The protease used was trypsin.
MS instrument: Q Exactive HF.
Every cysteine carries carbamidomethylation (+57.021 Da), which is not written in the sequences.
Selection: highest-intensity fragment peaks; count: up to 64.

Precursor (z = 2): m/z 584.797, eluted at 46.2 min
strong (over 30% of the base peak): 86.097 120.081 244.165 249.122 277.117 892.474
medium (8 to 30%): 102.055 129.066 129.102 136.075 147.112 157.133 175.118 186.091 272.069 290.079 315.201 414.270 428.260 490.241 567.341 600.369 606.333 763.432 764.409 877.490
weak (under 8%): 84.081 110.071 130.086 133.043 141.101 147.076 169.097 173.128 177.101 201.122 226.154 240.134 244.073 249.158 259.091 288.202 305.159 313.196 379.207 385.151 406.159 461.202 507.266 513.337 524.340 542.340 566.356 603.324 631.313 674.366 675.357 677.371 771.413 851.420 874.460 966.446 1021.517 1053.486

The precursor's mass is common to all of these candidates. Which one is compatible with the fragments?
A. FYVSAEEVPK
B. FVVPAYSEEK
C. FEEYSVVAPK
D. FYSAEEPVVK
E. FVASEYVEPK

C
b and y ions matched: 3 for A, 4 for B, 11 for C, 3 for D and 4 for E.

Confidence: 99%
What each peak is: 84.081 Imm-K-NH3 | 102.055 Imm-E | 120.081 Imm-F | 129.102 y1-H2O+ | 130.086 y1-NH3+ | 136.075 Imm-Y | 141.101 AP-CO internal | 147.112 y1+ | 169.097 AP internal | 226.154 y2-H2O+ | 244.165 y2+ | 249.122 a2+ | 259.091 EE internal | 277.117 b2+ | 315.201 y3+ | 406.159 b3+ | 414.270 y4+ | 513.337 y5+ | 600.369 y6+ | 763.432 y7+ | 874.460 y8-H2O+ | 892.474 y8+ | 1021.517 y9+